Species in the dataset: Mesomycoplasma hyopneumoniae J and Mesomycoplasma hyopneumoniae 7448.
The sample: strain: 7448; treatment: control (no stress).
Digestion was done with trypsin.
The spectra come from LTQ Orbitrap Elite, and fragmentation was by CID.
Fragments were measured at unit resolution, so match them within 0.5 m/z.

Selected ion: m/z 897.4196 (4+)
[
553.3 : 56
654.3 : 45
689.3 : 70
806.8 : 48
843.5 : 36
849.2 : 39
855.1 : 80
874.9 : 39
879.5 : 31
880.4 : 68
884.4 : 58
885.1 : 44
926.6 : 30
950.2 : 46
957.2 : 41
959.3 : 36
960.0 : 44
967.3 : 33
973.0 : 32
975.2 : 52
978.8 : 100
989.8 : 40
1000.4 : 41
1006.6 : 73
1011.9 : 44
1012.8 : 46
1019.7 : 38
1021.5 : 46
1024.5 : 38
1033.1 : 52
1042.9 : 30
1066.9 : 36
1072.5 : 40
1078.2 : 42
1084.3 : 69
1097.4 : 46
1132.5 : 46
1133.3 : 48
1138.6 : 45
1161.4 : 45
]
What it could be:
  SRFDQQDQQATKNQQNFQQNQQNQTSQYR (probable, 90%)
Mods: none
Theoretical neutral mass: 3585.6330 Da
Bond coverage: 5 of 28
Organism: Mesomycoplasma hyopneumoniae
Observed mass: 3585.649 Da
Order not fixed by the main ion series: S1-N16, Q18-Q21, Q22-Q24, S26-R29
Peak identities:
y4: 553.3
y5: 654.3
b16^2+: 959.3
y8: 1024.5
b17^2+: 1033.1